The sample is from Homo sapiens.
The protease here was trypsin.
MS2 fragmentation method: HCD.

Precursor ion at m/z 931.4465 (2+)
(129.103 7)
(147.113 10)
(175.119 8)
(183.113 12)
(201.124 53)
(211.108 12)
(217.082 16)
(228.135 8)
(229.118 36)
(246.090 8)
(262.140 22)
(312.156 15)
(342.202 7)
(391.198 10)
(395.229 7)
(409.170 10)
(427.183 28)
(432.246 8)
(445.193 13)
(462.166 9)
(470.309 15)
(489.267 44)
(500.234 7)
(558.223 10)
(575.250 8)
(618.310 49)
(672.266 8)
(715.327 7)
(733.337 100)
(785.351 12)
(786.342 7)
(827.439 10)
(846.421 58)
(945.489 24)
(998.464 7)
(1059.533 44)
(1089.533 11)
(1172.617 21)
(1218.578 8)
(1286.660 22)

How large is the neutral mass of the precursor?
Applying (m/z − 1.00728) × 2 yields 1860.878 Da.

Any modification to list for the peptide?
Yes. Modification entry: deamidation on N11.

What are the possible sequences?
1) EVTDMNLNVIN(+0.98)EGGIDK 99%

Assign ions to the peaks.
- y1, 147.113
- y2, 262.140
- y4, 432.246
- y5, 489.267
- y6, 618.310
- y7, 733.337
- y8, 846.421
- y9, 945.489
- y10, 1059.533
- y11, 1172.617
- y12, 1286.660
- b2, 229.118
- b4, 445.193
- y1-H2O, 129.103
- y7-H2O, 715.327
- b2-H2O, 211.108
- b3-H2O, 312.156
- b4-H2O, 427.183
- b5-H2O, 558.223
- b6-H2O, 672.266
- b7-H2O, 785.351
- b7-NH3, 786.342
- b9-H2O, 998.464
- a2, 201.124
- internal TD, 217.082
- internal NL, 228.135
- internal MN, 246.090
- internal TDMN, 462.166

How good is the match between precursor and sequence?
Calculation gives m/z 931.4460, hence an error of +0.5 ppm.